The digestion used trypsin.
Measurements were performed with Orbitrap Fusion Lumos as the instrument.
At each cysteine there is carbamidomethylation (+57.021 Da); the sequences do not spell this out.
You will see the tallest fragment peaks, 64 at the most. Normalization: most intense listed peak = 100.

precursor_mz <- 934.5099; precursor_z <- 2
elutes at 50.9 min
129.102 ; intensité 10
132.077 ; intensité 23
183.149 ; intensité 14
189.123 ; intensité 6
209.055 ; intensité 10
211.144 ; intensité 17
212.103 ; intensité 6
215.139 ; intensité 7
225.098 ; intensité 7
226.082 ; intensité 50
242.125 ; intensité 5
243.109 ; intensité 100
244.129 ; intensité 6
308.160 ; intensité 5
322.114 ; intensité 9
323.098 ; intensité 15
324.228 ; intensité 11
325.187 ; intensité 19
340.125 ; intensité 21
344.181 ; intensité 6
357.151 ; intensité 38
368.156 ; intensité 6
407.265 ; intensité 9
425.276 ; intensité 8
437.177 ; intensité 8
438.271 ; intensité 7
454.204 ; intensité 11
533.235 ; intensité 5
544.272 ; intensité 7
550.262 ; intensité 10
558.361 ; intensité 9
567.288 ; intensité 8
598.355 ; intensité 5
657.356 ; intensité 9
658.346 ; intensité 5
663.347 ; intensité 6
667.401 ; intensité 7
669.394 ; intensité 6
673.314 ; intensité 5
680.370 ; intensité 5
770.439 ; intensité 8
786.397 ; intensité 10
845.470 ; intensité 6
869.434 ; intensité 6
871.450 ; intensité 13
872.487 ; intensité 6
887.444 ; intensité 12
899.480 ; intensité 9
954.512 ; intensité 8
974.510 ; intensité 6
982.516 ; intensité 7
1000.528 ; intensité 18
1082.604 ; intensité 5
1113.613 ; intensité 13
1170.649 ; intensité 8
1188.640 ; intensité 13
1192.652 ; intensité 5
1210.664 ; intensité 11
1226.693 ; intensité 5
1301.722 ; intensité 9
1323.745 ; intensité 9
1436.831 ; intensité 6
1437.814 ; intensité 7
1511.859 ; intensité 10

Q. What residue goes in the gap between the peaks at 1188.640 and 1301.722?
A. The residue matching the gap of 113.082 is leucine or isoleucine (L/I), residue mass 113.084.

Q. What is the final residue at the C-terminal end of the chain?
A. Glycine, G.

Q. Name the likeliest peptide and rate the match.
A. NQNPIITLETADKQLLG
Match confidence: confident, 99%
Also possible: -

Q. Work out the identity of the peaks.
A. int PI-CO at 183.149; y2+ at 189.123; int PI at 211.144; int NP at 212.103; int IT at 215.139; b2-H2O+ at 225.098; b2-NH3+ at 226.082; b2+ at 243.109; int DK at 244.129; int PII at 324.228; int NPI at 325.187; b3-NH3+ at 340.125; int TLE at 344.181; b3+ at 357.151; int PIIT at 425.276; b4-NH3+ at 437.177; int NPII at 438.271; b4+ at 454.204; b5-NH3+ at 550.262; y5+ at 558.361; b5+ at 567.288; b6-NH3+ at 663.347; int PIITLE at 667.401; b6+ at 680.370; y8+ at 845.470; y9+ at 974.510; y11+ at 1188.640; y12+ at 1301.722; y14+ at 1511.859

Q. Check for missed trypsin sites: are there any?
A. The number of missed sites is 1: after K13.